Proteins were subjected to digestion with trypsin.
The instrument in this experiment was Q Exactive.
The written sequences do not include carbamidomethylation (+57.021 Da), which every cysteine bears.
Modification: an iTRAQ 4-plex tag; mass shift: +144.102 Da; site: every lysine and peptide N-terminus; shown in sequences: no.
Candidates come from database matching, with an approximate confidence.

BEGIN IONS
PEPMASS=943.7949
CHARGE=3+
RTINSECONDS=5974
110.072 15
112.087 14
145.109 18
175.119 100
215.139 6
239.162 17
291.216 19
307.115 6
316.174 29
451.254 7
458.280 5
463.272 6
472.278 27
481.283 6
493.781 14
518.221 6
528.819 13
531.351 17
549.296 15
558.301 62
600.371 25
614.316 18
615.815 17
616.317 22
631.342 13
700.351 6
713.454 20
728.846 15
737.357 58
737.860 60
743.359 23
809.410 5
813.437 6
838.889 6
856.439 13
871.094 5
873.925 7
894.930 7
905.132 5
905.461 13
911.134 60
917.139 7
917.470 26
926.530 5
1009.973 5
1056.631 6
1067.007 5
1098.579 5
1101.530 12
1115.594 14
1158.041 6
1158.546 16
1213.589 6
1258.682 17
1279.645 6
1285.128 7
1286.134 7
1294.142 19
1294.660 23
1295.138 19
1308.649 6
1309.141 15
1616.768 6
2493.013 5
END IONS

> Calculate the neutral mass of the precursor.
Result 2828.363 Da; calc: (m/z − 1.00728) × 3.

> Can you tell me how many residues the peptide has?
Residue count: 20.

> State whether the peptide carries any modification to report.
Yes. The peptide carries the following: phosphorylation on S3.

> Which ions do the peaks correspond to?
175.12 -> y1 +R; 631.34 -> y4 +YHR; 316.17 -> y4++; 493.78 -> y7++ +LLE; 1115.59 -> y8 +E; 558.30 -> y8++; 615.82 -> y9++ +D; 737.36 -> y11++ +NE; 894.93 -> y14++ +ISD; 1009.97 -> y16++ +TE; 531.35 -> b2 +KN; 451.25 -> y3-NH3; 614.32 -> y4-NH3; 743.36 -> y5-NH3; 856.44 -> y6-NH3; 1098.58 -> y8-NH3; 549.30 -> y8-H2O++; 1213.59 -> y9-NH3; 728.85 -> y11-NH3++; 1158.04 -> y19-H3PO4++; 600.37 -> b3-H3PO4; 713.45 -> b4-H3PO4; 472.28 -> b6-H3PO4++; 1056.63 -> b7-H3PO4; 528.82 -> b7-H3PO4++; 1258.68 -> b9-H3PO4; 911.13 -> precursor-H3PO4+++; 215.14 -> int IT; 110.07 -> H immonium; 112.09 -> R-NH3 immonium; 145.11 -> tag ion; 616.32 -> y9++ isotope; 737.86 -> y11++ isotope

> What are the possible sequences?
KNS[Phospho]ITEISDNEDELLEYHRR
Confidence in the match: probable, 95%

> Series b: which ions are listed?
b2.